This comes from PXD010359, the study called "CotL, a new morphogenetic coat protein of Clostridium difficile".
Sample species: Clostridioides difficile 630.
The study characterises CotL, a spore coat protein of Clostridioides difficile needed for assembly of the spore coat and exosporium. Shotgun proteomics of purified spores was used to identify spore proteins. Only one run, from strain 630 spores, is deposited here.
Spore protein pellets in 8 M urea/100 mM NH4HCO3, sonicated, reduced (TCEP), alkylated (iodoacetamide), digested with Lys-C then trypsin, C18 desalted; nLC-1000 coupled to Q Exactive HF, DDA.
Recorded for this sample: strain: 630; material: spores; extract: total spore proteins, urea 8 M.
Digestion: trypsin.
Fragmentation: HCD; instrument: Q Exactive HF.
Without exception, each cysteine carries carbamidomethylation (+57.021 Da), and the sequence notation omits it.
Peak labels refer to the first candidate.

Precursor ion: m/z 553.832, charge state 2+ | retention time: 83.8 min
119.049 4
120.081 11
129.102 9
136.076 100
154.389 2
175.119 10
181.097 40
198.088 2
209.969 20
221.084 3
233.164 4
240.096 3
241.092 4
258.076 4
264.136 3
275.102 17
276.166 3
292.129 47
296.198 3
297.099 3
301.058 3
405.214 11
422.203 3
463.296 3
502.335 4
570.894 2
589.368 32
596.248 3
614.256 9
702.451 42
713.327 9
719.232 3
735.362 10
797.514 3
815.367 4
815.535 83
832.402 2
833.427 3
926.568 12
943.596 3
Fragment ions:
175.119,y1+ +R
276.166,y2+ +T
502.335,y4+ +LI
589.368,y5+ +S
702.451,y6+ +L
815.535,y7+ +L
943.596,y8+ +Q
292.129,b2+ +YQ
405.214,b3+ +L
926.568,y8-NH3+
463.296,y8-H2O++
275.102,b2-NH3+
264.136,a2+
136.076,immonium Y
Candidate peptides:
1. YQLLSLITR (high)
Molecular formula: C51H87N13O14
Backbone bonds with an ion: 7 of 8
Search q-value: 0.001
Observed mass: 1105.649 Da
Stretches of unproven order: none